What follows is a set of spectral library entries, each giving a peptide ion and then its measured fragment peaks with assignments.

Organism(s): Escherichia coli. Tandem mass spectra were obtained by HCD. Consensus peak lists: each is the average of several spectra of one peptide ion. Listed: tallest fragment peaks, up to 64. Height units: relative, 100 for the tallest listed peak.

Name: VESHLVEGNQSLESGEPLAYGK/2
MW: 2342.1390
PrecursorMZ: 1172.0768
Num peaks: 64
183.1489 6 int PL-CO
186.1235 4 y2-H2O
204.1340 23 y2
211.1438 7 int PL
225.0979 7 int SH
226.1181 4
251.1499 4 int HL
282.1809 13 int PLA
325.1858 6
338.1815 10 int SHL
367.1971 45 y3
417.2483 5
425.2134 16 a4
435.1976 9 b4-H2O
437.2513 5 int SHLV
438.2324 35 y4
445.2440 5 int PLAY
453.2084 32 b4
467.2239 5 int ESHL
538.2977 27
548.2815 5 b5-H2O
567.2960 16
630.3649 4
637.3673 7 a6
648.3705 100 y6
665.3606 47 b6
777.4103 6 y7
794.4036 34 b7
834.4338 14 y8
848.3943 5 b16++
851.4246 8 b8
921.4657 27 y9
965.4669 11 b9
1014.5115 9 y19++
1049.5153 4 y20-NH3++
1050.5094 17 y10
1058.0217 10 y20++
1093.5251 16 b10
1113.6282 6
1154.5811 8
1163.0728 11 prec-H2O++
1163.5714 32
1180.5592 8 b11
1226.5668 7
1250.6261 15 y12
1275.6320 6 b12-H2O
1293.6418 10 b12
1378.6837 6 y13
1405.6768 6
1422.6842 18 b13
1492.7208 10 y14
1509.7177 7 b14
1549.7466 32 y15
1566.7404 5 b15
1660.7852 8 y16-H2O
1661.7911 23
1667.7802 4 a16
1677.8022 5
1678.7885 43 y16
1695.7819 43 b16
1777.8594 29 y17
1890.9452 12 y18
1905.9247 9 b18
1976.9648 10 b19
ID confidence: secure, 99%

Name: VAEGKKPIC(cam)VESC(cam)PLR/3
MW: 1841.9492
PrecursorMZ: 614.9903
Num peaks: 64
129.1023 63
130.0680 22
133.0425 17 immonium C(cam)
138.0548 7
143.1180 47 a2
147.1125 17
157.1333 9
171.1129 40 b2
173.0557 5
173.0923 10
175.0899 58
175.1189 24 y1
186.1236 20
201.0867 5
203.0852 73
226.1546 23
229.1182 15
232.1115 8
235.1210 5
240.1331 5
244.1651 100
274.1218 7
305.0908 8
316.1676 16
385.2544 16 y3
425.2499 7
475.2051 5
486.2999 5
542.5783 5
545.2809 6 y4
559.2575 5
570.2645 17
571.3150 19
581.9678 17 y15+++
582.6334 8
583.2910 5
584.7806 5
586.3213 7
596.3042 5
599.2867 10 int PIC(cam)VE
631.2886 9
632.3199 45 y5
670.7953 6
679.3074 9
698.3224 9
703.3135 5
711.3042 31
761.3591 43 y6
772.4039 20 y13++
772.9100 21 y13++ iso1
774.3488 5
797.3872 8
827.9210 5 y14-H2O++
836.9275 18 y14++
860.4347 22 y7
862.4286 5
872.4504 25 y15++
1020.4574 22 y8
1178.4437 5
1230.5981 46 y10
1231.5820 31 y10 iso1
1232.6163 9
1261.5610 6
1601.2777 5
ID confidence: secure, 99%

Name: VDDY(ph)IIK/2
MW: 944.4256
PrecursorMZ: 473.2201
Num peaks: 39
70.0659 5
72.0815 100 immonium V
84.0450 2
84.0814 6 immonium K-NH3
86.0970 26 immonium L/I
102.0554 1
104.0533 1
110.0717 7
120.0811 2
129.1024 8 y1-H2O
130.0865 6 y1-NH3
131.0705 1
136.0758 2 immonium Y
143.1180 2
147.1129 12 y1
169.0972 6
169.1337 3
175.1191 4
187.1078 8 a2
187.1443 1
215.1028 5 b2
215.1391 3
216.0421 5 immonium Y(ph)
218.1503 1
243.1341 2
251.1501 2
260.1969 7 y2
330.1295 1 b3
359.0638 7 int DY(ph)
373.2811 2 y3
456.0823 1
559.1805 2
573.1597 2 b4
587.1749 8 int DDY(ph)I
616.3107 4 y4
702.3763 3
731.3370 9 y5
828.3550 1 y6-H2O
846.3645 15 y6
ID confidence: secure, 99%